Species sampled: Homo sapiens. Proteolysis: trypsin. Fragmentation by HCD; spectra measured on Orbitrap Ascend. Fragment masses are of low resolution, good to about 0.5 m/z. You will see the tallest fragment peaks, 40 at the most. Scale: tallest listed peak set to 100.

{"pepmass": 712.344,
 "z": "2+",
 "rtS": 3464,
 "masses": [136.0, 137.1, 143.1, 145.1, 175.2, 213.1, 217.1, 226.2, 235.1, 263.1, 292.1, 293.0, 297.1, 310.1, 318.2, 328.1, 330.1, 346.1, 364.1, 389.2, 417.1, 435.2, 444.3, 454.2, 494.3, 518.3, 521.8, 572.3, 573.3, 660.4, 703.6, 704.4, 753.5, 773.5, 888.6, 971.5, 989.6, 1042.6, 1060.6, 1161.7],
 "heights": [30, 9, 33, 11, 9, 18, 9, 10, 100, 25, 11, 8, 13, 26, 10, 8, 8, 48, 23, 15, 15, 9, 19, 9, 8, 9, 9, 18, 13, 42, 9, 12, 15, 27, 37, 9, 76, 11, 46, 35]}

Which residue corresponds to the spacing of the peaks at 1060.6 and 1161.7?
The interval measures 101.1 and matches threonine (T), residue mass 101.0.

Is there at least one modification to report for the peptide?
Yes, the peptide is modified: a heavy SILAC label on K13.

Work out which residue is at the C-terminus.
Lysine, i.e. K.

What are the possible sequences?
DFTATDLSEFAAK[Label:13C(6)15N(2)] - almost certain, 99%

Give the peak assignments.
226.2 -> y2; 235.1 -> a2; 263.1 -> b2; 297.1 -> y3; 346.1 -> b3-H2O; 364.1 -> b3; 435.2 -> b4; 444.3 -> y4; 518.3 -> b5-H2O; 521.8 -> y10-H2O(2+); 572.3 -> y11-H2O(2+); 573.3 -> y5; 660.4 -> y6; 703.6 -> parent-H2O(2+); 773.5 -> y7; 888.6 -> y8; 971.5 -> y9-H2O; 989.6 -> y9; 1042.6 -> y10-H2O; 1060.6 -> y10; 1161.7 -> y11

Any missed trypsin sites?
It has none.

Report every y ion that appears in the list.
y2, y3, y4, y5, y6, y7, y8, y9, y10 and y11.